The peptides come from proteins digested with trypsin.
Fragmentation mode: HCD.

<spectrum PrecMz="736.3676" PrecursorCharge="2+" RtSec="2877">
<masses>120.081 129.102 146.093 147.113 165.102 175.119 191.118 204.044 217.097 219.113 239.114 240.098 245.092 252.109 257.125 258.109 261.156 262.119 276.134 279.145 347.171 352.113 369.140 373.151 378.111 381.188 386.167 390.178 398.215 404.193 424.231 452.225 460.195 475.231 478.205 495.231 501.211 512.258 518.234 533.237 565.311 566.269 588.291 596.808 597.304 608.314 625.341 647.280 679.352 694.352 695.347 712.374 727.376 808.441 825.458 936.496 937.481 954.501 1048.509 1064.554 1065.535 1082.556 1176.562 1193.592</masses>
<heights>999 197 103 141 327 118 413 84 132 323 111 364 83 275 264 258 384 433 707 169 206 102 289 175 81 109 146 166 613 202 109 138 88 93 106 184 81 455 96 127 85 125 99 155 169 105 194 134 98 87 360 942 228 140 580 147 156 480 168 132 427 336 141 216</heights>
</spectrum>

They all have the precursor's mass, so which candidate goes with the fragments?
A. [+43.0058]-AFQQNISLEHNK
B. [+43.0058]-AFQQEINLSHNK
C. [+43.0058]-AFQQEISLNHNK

Candidate C, [+43.0058]-AFQQEISLNHNK.

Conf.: 99%
Assignments:
147.113  y1+
261.156  y2+
398.215  y3+
512.258  y4+
625.341  y5+
712.374  y6+
825.458  y7+
954.501  y8+
1082.556  y9+
679.352  y11++
262.119  b2+
390.178  b3+
518.234  b4+
647.280  b5+
129.102  y1-H2O+
381.188  y3-NH3+
495.231  y4-NH3+
608.314  y5-NH3+
695.347  y6-NH3+
936.496  y8-H2O+
937.481  y8-NH3+
1064.554  y9-H2O+
1065.535  y9-NH3+
596.808  y10-H2O++
597.304  y10-NH3++
373.151  b3-NH3+
501.211  b4-NH3+
240.098  internal QE-H2O
252.109  internal NH
257.125  internal QQ
258.109  internal QE
276.134  internal FQ
386.167  internal QQE
404.193  internal FQQ
452.225  internal SLNH
533.237  internal FQQE
120.081  imm(F)